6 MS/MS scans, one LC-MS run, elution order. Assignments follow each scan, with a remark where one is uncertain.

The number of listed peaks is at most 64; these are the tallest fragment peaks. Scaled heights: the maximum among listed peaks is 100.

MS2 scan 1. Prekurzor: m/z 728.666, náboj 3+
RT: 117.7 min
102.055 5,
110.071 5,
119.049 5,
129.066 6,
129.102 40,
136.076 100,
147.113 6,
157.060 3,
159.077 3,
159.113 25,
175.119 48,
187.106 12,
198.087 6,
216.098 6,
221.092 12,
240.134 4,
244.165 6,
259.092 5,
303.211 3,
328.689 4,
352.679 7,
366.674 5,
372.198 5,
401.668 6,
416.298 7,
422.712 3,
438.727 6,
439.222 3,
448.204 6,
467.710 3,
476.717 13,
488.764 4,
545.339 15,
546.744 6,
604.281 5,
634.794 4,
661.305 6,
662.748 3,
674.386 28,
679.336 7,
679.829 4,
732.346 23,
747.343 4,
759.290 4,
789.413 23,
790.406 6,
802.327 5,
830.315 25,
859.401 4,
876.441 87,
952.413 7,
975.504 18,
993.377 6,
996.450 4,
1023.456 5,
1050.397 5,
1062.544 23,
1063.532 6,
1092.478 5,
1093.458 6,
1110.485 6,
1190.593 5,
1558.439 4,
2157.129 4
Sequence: SQRYS[Phospho]GAYGASVSDEELKR via the M+1 peak
ID confidence: 0.98
Formula: C88H140N27O36P
Matched intensity: 79%
Bond coverage: 15 of 18
Order not fixed by the main ion series: S1-Q2, Y4-G6
Peak annotations:
imm(E) 102.055
internal-GA 129.066
imm(Y) 136.076
internal-AS 159.077
internal-SV-CO 159.113
y1 175.119
internal-SV 187.106
b2-H2O 198.087
b2 216.098
internal-YG 221.092
internal-EE 259.092
y2 303.211
y5-H2O²⁺ 328.689
b7-H3PO4²⁺ 366.674
b3 372.198
y3 416.298
y7²⁺ 438.727
b8-H3PO4²⁺ 448.204
b9-H3PO4²⁺ 476.717
y4 545.339
b5-H3PO4 604.281
b6-H3PO4 661.305
y5 674.386
b7-H3PO4 732.346
b6 759.290
y6 789.413
a7 802.327
b7 830.315
y7-NH3 859.401
y7 876.441
b9-H3PO4 952.413
y8 975.504
b8 993.377
b10-H3PO4 1023.456
b9 1050.397
y9 1062.544
b11-H3PO4 1110.485
y11 1190.593

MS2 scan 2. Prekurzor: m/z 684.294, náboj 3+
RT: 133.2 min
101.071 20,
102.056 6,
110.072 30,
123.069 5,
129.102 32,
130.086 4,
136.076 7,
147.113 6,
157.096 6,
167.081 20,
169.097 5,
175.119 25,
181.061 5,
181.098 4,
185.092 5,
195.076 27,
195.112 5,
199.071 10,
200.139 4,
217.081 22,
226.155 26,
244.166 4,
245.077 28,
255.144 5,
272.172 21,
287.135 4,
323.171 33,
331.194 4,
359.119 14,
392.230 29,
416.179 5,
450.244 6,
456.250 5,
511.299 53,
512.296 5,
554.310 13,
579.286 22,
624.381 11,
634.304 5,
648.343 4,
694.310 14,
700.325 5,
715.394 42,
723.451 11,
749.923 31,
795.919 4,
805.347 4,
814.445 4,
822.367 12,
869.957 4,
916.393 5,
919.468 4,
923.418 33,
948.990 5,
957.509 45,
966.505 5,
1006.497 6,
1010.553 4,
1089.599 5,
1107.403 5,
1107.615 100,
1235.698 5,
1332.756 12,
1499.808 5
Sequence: DENIHTS[Phospho]HITQDEFQR via the M+1 peak
ID confidence: 0.70
Could also be: DENIHT[Phospho]SHITQDEFQR via the M+1 peak, probability 0.30
Same sequence; the site is what is uncertain.
Peak annotations, assuming the first:
imm(Q) 101.071
imm(E) 102.056
imm(H) 110.072
y1 175.119
a2 217.081
b2 245.077
b3 359.119
y3 450.244
y4 579.286
y5 694.310
y6-NH3 805.347
y6 822.367
b8-H3PO4 916.393
y7 923.418

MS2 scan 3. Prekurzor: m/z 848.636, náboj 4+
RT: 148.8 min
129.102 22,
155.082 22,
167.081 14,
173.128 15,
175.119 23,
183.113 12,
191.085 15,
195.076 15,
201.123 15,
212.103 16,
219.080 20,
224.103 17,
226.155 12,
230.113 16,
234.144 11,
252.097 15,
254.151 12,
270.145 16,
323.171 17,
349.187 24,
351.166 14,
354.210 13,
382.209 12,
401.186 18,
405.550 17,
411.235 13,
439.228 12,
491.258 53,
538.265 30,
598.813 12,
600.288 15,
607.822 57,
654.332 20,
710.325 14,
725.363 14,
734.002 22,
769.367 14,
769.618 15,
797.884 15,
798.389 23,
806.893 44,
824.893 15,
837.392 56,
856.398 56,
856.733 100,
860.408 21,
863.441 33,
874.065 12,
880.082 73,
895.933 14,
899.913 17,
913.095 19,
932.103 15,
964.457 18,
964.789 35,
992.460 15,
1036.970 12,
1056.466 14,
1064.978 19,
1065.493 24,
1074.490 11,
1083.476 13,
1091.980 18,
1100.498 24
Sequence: MSIS[Phospho]PGVAGPGGVAGSGEGEPGEDAGRRPADTQSR via the M+2 peak
ID confidence: 0.85
Formula: C133H218N45O55PS
Matched intensity: 69%
Bond coverage: 14 of 34
Order not fixed by the main ion series: M1-S2, I3-P5, P10-V13, G15-G17, G19-E20, P21-D24, A25-D31, T32-S34
Peak annotations:
internal-PG 155.082
internal-SI-CO 173.128
y1 175.119
internal-SI-H2O 183.113
a2 191.085
internal-SI 201.123
internal-GPG 212.103
b2 219.080
internal-TQ 230.113
internal-PGV 254.151
internal-PGVAG 382.209
b4-H3PO4 401.186
y11³⁺ 405.550
internal-PGGVAG 439.228
y4 491.258
y15³⁺ 538.265
y11-H2O²⁺ 598.813
y17³⁺ 600.288
y11²⁺ 607.822
b7-H3PO4 654.332
y21³⁺ 710.325
b8-H3PO4 725.363
y22³⁺ 734.002
y15-H2O²⁺ 797.884
y15-NH3²⁺ 798.389
y15²⁺ 806.893
y26³⁺ 837.392
y27³⁺ 856.398
y27³⁺+i 856.733
y28³⁺ 880.082
y17²⁺ 899.913
y29³⁺ 913.095
y30³⁺ 932.103
y18²⁺ 964.457
y21-NH3²⁺ 1056.466
y21²⁺ 1064.978
y22-NH3²⁺ 1091.980
y22²⁺ 1100.498

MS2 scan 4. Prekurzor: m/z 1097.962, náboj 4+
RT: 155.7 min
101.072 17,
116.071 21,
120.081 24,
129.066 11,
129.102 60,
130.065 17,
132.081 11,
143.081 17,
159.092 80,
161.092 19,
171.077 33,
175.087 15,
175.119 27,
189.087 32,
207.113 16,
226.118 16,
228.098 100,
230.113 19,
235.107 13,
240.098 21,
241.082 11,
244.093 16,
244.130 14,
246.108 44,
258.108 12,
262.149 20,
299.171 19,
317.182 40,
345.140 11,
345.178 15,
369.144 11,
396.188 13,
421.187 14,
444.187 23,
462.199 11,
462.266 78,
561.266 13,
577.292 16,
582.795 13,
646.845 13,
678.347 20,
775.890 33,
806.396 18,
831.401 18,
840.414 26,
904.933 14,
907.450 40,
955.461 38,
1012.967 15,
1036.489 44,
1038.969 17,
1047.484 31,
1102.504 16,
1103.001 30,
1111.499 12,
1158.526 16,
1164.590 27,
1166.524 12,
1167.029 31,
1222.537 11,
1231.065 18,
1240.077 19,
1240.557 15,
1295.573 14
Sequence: STGVSFWTQDSDENEQEQQS[Phospho]DTEEGSNKKETQTDSISR via the M+1 peak
ID confidence: 0.80
Could also be: STGVSFWTQDS[Phospho]DENEQEQQSDTEEGSNKKETQTDSISR via the M+1 peak, probability 0.05
Same sequence; the site is what is uncertain.
Peak annotations, assuming the first:
imm(Q) 101.072
imm(F) 120.081
imm(W) 159.092
a2 161.092
b2-H2O 171.077
y1 175.119
b2 189.087
internal-SF-CO 207.113
internal-GVS-H2O 226.118
b3-H2O 228.098
internal-TQ 230.113
internal-SF 235.107
internal-EQ-H2O 240.098
internal-QD 244.093
internal-GVS 244.130
b3 246.108
internal-EQ 258.108
y2 262.149
a4 317.182
internal-TQD 345.140
b4 345.178
internal-SFW 421.187
y4 462.266
b6-H2O 561.266
y5 577.292
y10²⁺ 582.795
y11²⁺ 646.845
y6 678.347
y14²⁺ 775.890
y7 806.396
y15-H2O²⁺ 831.401
y15²⁺ 840.414
y16²⁺ 904.933
y8 907.450
y17²⁺ 955.461
y18²⁺ 1012.967
y9 1036.489
y19-H3PO4²⁺ 1047.484
y20-H3PO4²⁺ 1111.499
y10 1164.590
y22-H3PO4²⁺ 1240.077

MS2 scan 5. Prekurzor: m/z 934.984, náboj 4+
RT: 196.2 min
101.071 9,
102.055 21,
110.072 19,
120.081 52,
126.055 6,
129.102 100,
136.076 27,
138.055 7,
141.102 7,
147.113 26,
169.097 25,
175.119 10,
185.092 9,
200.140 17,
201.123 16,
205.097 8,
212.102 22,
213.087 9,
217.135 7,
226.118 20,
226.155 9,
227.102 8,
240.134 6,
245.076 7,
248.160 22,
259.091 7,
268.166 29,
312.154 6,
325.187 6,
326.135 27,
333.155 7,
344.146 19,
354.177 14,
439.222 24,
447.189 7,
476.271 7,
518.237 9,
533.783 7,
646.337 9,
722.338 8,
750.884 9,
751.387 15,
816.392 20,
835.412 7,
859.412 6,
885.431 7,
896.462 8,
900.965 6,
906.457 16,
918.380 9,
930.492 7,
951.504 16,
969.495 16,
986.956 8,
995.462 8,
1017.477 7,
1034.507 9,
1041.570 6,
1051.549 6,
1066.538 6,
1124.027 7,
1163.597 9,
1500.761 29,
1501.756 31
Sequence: FGGGQAKTS[Phospho]PKPAVVETVTTAKPQQIQALMDEVTK via the M+1 peak
ID confidence: 0.75
Could also be: FGGGQAKT[Phospho]SPKPAVVETVTTAKPQQIQALMDEVTK via the M+1 peak, probability 0.10
Same sequence; the site is what is uncertain.
Peak annotations, assuming the first:
imm(Q) 101.071
imm(E) 102.055
imm(F) 120.081
y1-H2O 129.102
y1 147.113
b2 205.097
y2 248.160
internal-PAV 268.166
internal-DEV-H2O 326.135
internal-DEV 344.146
internal-PQQ 354.177
y4 476.271
b6 518.237
b7 646.337
y6 722.338
y13²⁺ 750.884
y13²⁺+i 751.387
b9-H3PO4 816.392
y7 835.412
b17-H2O²⁺ 859.412
y16²⁺ 900.965
y8 906.457
p-NH3⁴⁺ 930.492
y17²⁺ 951.504
y9-NH3 1017.477
y9 1034.507
y19²⁺ 1051.549
b33³⁺ 1163.597
y13 1500.761
y13+i 1501.756

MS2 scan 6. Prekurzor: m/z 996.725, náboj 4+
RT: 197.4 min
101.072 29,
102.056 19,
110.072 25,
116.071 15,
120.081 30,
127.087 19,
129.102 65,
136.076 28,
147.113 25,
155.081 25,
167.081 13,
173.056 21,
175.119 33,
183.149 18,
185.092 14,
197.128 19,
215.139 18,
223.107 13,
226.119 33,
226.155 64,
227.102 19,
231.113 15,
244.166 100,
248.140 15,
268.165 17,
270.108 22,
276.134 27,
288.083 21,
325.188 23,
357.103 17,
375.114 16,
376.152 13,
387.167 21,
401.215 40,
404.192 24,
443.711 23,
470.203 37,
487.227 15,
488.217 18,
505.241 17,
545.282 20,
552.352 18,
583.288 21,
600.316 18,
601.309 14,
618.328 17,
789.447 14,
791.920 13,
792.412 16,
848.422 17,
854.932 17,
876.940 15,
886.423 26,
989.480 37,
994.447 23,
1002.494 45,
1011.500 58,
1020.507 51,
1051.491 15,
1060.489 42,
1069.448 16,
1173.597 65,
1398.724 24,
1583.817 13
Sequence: QFQTISEESNQGSLLTVPGDTS[Phospho]PSPKPEVFSNVPER via the M+2 peak
ID confidence: 0.70
Could also be: QFQTISEESNQGSLLTVPGDT[Phospho]SPSPKPEVFSNVPER via the M+2 peak, probability 0.15
Same sequence; the site is what is uncertain.
Peak annotations, assuming the first:
a1 101.072
imm(E) 102.056
imm(F) 120.081
y1 175.119
a2 248.140
internal-PGD 270.108
b2 276.134
b3-NH3 387.167
y3 401.215
b3 404.192
b4-H2O 487.227
b4-NH3 488.217
b4 505.241
b5-H2O 600.316
b5 618.328
y14²⁺ 791.920
y7 848.422
y16-H3PO4²⁺ 876.940
y19-H3PO4²⁺ 1011.500
y19-H2O²⁺ 1051.491
y19²⁺ 1060.489
y10 1173.597
y12 1398.724

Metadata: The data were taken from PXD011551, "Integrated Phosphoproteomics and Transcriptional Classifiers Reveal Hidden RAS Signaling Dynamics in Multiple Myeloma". Source organism: Homo sapiens. The sample: health: multiple myeloma; strain: MM.1S; extract: phosphopeptide enrichment (Fe3+-IMAC). Digestion protease: trypsin. Instrument: Q Exactive Plus (fragmentation by HCD).